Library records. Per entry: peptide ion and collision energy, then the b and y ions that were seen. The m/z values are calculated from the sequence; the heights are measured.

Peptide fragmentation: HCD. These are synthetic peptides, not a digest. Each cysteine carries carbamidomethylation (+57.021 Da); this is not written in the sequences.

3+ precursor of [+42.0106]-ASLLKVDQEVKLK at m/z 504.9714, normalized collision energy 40
-----
  1199.74 [50] "y10"
  1086.65 [240] "y9"
  958.56 [1000] "y8"
  859.49 [950] "y7"
  769.45 [70] "b7"
  744.46 [440] "y6"
  656.91 [40] "y11^2"
  654.42 [60] "b6"
  616.40 [390] "y5"
  600.37 [320] "y10^2"
  563.31 [80] "b10^2"
  543.83 [490] "y9^2"
  487.36 [630] "y4"
  479.78 [80] "y8^2"
  430.25 [40] "y7^2"
  427.26 [90] "b4"
  388.29 [800] "y3"
  314.17 [390] "b3"
  260.20 [870] "y2"
  244.18 [60] "y4^2"
  201.09 [580] "b2"
  147.11 [700] "y1"
-----

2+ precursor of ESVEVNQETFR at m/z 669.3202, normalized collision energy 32
-----
  1208.59 [20] "y10"
  1121.56 [120] "y9"
  1022.49 [640] "y8"
  893.45 [700] "y7"
  794.38 [1000] "y6"
  680.34 [230] "y5"
  552.28 [220] "y4"
  445.19 [90] "b4"
  423.24 [190] "y3"
  322.19 [90] "y2"
  316.15 [120] "b3"
  217.08 [150] "b2"
  175.12 [130] "y1"
-----

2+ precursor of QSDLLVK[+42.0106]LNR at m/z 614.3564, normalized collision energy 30
-----
  1099.65 [100] "y9"
  1012.61 [260] "y8"
  897.59 [160] "y7"
  784.50 [570] "y6"
  671.42 [1000] "y5"
  656.36 [20] "b6"
  572.35 [750] "y4"
  557.29 [60] "b5"
  444.21 [110] "b4"
  402.25 [250] "y3"
  392.76 [60] "y6^2"
  336.21 [40] "y5^2"
  331.12 [140] "b3"
  289.16 [130] "y2"
  216.10 [110] "b2"
  175.12 [70] "y1"
-----

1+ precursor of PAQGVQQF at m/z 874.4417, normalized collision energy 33
-----
  709.36 [220] "b7"
  706.35 [60] "y6"
  581.30 [370] "b6"
  453.25 [610] "b5"
  422.20 [100] "y3"
  354.18 [1000] "b4"
  297.16 [880] "b3"
  294.14 [130] "y2"
  169.10 [150] "b2"
  166.09 [140] "y1"
-----

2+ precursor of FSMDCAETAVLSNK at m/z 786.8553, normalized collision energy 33
-----
  1425.63 [80] "y13"
  1338.60 [160] "y12"
  1207.56 [500] "y11"
  1112.44 [20] "b10"
  1092.54 [380] "y10"
  1013.37 [20] "b9"
  932.50 [510] "y9"
  861.47 [570] "y8"
  732.43 [510] "y7"
  712.24 [40] "b6"
  669.81 [20] "y12^2"
  641.21 [30] "b5"
  631.38 [350] "y6"
  604.28 [20] "y11^2"
  560.34 [380] "y5"
  546.77 [60] "y10^2"
  481.18 [250] "b4"
  461.27 [1000] "y4"
  366.15 [20] "b3"
  348.19 [910] "y3"
  261.16 [400] "y2"
  235.11 [730] "b2"
  147.11 [200] "y1"
-----

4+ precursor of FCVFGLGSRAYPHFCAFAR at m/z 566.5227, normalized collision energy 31
-----
  1005.47 [80] "y8"
  978.49 [13] "y17^2"
  928.95 [586] "y16^2"
  908.42 [80] "y7"
  855.42 [773] "y15^2"
  826.91 [107] "y14^2"
  771.36 [547] "y6"
  770.37 [267] "y13^2"
  741.86 [27] "y12^2"
  706.01 [200] "y18^3"
  652.66 [773] "y17^3"
  624.29 [360] "y5"
  619.64 [1000] "y16^3"
  570.62 [280] "y15^3"
  551.61 [40] "y14^3"
  548.27 [13] "b10^2"
  513.91 [27] "y13^3"
  503.24 [133] "y8^2"
  464.26 [133] "y4"
  454.71 [53] "y7^2"
  407.17 [93] "b3"
  393.22 [40] "y3"
  386.18 [53] "y6^2"
  308.11 [573] "b2"
  246.16 [40] "y2"
  175.12 [93] "y1"
-----

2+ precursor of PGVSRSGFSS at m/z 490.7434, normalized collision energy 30
-----
  883.43 [1000] "y9"
  875.44 [60] "b9"
  826.41 [270] "y8"
  788.40 [260] "b8"
  727.34 [390] "y7"
  641.34 [70] "b7"
  640.30 [60] "y6"
  584.32 [80] "b6"
  497.28 [40] "b5"
  438.22 [340] "b9^2"
  394.71 [110] "b8^2"
  341.18 [10] "b4"
  321.17 [30] "b7^2"
  292.66 [70] "b6^2"
  254.15 [110] "b3"
  193.08 [210] "y2"
  155.08 [360] "b2"
  106.05 [150] "y1"
-----